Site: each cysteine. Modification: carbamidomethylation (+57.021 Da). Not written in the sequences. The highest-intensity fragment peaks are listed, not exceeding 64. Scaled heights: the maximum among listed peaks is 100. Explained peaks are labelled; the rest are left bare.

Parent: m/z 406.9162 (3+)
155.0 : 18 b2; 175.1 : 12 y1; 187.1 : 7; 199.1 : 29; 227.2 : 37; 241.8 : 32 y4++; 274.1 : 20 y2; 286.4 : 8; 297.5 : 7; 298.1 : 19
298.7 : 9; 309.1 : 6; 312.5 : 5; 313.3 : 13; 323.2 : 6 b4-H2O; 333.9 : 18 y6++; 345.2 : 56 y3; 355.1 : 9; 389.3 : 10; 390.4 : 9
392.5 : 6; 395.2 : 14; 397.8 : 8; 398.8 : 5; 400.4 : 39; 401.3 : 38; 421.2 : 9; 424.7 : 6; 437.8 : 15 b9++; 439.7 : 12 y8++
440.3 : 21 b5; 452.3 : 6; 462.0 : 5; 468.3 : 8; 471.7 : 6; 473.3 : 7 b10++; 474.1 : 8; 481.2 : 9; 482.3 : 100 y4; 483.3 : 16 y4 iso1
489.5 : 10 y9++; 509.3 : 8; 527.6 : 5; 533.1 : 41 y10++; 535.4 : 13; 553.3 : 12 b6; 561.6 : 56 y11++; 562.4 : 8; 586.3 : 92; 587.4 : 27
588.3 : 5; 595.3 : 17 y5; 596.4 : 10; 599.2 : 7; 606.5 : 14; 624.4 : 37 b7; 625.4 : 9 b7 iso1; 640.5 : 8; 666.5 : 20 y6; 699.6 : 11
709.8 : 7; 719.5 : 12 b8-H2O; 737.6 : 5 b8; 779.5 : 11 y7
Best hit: PGSVVLALHAVR
Probability correct: 99%
Alternatives: none in contention
Modifications: none | Elemental formula: C55H95N17O14 | Intensity explained: 51% | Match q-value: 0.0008 | From protein: Membrane protein (L860_00315, A0A9X5R4F9) | Position in protein: 46-57 | Taxon: Cutibacterium granulosum | Neutral mass: 1217.727 Da | Order not fixed by the main ion series: none

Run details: Species sampled: Cutibacterium granulosum DSM 20700. Peptides were produced with trypsin as the protease. MS/MS on Orbitrap Fusion Lumos, fragmentation by CID. Low-resolution MS/MS; allow 0.5 m/z on fragment masses.